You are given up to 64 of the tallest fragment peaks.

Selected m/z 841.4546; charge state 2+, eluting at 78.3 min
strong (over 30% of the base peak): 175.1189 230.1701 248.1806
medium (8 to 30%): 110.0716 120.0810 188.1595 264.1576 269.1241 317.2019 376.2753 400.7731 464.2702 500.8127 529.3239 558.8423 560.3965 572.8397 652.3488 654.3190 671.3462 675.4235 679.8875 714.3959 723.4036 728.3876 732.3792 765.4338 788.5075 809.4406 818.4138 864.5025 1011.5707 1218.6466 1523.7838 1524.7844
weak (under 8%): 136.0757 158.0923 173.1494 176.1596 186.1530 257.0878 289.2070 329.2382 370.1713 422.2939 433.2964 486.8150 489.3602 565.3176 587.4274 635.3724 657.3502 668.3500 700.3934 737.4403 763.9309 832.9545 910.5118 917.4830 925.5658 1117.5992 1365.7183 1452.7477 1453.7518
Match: [+229.1629]-SFTSLVFPNGVER
Confidence: secure, 99%
Lower-ranked matches: none close
Modifications: a TMT 6/10/11-plex tag on the N-terminus; Molecular formula: C74[13C]4H121N18[15N]O22; Precursor mass error: -5.4 ppm; Explained intensity: 44%; Observed mass: 1680.895 Da; Order not fixed by the main ion series: P8-E12
Annotated peaks: 175.12 [y1] | 671.35 [y6] | 818.41 [y7] | 917.48 [y8] | 1117.60 [y10] | 1218.65 [y11] | 1365.72 [y12] | 317.20 [b1] | 464.27 [b2] | 565.32 [b3] | 652.35 [b4] | 765.43 [b5] | 864.50 [b6] | 1011.57 [b7] | 158.09 [y1-17] | 654.32 [y6-17] | 289.21 [a1] | 737.44 [a5] | 269.12 [int. PNG] | 120.08 [F immonium] | 230.17 [whole tag]

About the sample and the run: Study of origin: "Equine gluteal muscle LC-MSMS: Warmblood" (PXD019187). Source organism: Equus caballus. Snap-frozen gluteal muscle in RIPA buffer; FASP trypsin digest; C18 desalting; TMT10 labelling, pooled; OFFGEL fractionation into 12 fractions; EASY-nLC 1200 C18 nano-LC; Q Exactive HF-X, top 20 HCD. Experimental condition: strain: Warmblood; material: gluteus medius muscle; mixed groups: myofibrillar myopathy and control horses in one TMT10 set; extract: RIPA buffer protein extract, tryptic peptides. Cleavage enzyme: trypsin.